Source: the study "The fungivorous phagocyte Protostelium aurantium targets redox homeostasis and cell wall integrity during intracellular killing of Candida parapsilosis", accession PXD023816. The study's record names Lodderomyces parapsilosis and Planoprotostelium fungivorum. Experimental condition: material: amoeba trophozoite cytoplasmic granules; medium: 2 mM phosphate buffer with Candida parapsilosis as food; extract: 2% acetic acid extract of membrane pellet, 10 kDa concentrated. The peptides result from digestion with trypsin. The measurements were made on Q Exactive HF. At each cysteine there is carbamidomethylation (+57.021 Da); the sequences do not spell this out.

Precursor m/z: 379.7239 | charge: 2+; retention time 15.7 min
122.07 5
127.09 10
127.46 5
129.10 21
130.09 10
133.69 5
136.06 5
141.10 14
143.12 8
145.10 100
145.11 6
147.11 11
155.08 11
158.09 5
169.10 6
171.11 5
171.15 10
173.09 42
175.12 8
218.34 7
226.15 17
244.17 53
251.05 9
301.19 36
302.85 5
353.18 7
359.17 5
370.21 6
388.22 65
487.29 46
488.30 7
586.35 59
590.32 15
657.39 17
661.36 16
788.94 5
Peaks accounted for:
- 147.11: y(1) +K
- 244.17: y(2) +P
- 301.19: y(3) +G
- 388.22: y(4) +S
- 487.29: y(5) +V
- 586.35: y(6) +V
- 657.39: y(7) +A
- 173.09: b(2) +TA
- 129.10: y(1)-H2O
- 130.09: y(1)-NH3
- 226.15: y(2)-H2O
- 370.21: y(4)-H2O
- 155.08: b(2)-H2O
- 145.10: a(2)
- 143.12: internal AV-CO
- 171.11: internal AV
Call: TAVVSGPK - 0.99
Mods: none | Chemical formula: C33H59N9O11 | Calculated monoisotopic mass: 757.4334 Da | Error: -0.2 ppm | Intensity explained: 77% | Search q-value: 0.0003 | Species: Planoprotostelium fungivorum | Order taken from the database: none